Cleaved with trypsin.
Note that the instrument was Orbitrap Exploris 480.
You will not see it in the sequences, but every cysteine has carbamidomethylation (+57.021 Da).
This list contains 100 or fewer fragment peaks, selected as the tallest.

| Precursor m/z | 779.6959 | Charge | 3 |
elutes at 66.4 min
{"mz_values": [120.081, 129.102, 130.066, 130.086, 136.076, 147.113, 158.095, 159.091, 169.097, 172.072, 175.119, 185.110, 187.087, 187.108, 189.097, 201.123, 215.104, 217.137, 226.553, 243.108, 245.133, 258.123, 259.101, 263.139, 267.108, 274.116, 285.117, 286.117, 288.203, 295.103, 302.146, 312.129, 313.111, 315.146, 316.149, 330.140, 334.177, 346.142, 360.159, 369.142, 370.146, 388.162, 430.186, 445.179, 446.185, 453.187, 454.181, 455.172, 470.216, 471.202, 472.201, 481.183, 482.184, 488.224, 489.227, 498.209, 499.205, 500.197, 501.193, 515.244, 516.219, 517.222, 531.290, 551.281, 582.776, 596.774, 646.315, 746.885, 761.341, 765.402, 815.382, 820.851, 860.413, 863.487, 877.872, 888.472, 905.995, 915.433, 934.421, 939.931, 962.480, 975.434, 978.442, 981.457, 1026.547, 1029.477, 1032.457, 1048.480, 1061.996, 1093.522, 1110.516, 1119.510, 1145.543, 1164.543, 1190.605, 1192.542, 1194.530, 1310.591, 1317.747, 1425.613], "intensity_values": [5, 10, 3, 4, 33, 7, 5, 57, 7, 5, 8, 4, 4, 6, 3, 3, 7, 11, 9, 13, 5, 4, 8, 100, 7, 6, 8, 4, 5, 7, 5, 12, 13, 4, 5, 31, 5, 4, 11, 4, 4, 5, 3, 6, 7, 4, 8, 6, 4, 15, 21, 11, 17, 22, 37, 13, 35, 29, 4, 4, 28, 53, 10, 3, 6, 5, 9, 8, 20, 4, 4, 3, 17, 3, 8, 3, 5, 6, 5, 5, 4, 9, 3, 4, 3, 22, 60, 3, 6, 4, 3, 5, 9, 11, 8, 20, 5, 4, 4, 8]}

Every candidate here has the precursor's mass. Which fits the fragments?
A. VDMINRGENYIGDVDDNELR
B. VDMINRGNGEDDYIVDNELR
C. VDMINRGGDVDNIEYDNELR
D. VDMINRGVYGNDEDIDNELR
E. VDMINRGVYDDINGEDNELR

A
Matched b and y ions stand at 20 for A, 9 for B, 9 for C, 9 for D and 9 for E.

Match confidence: 99%
Labelled peaks: {"175.119": "y1", "288.203": "y2", "531.290": "y4", "646.315": "y5", "761.341": "y6", "860.413": "y7", "975.434": "y8", "488.224": "y8^2", "1032.457": "y9", "1145.543": "y10", "939.931": "y16^2", "1061.996": "y18^2", "1119.510": "y19^2", "215.104": "b2", "346.142": "b3", "915.433": "b8", "1029.477": "b9", "515.244": "b9^2", "1192.542": "b10", "596.774": "b10^2", "315.146": "y5-NH3^2", "187.108": "a2", "1164.543": "a10", "334.177": "int(YIG)", "360.159": "int(DMI)", "472.201": "int(DNEL)", "136.076": "imm Y"}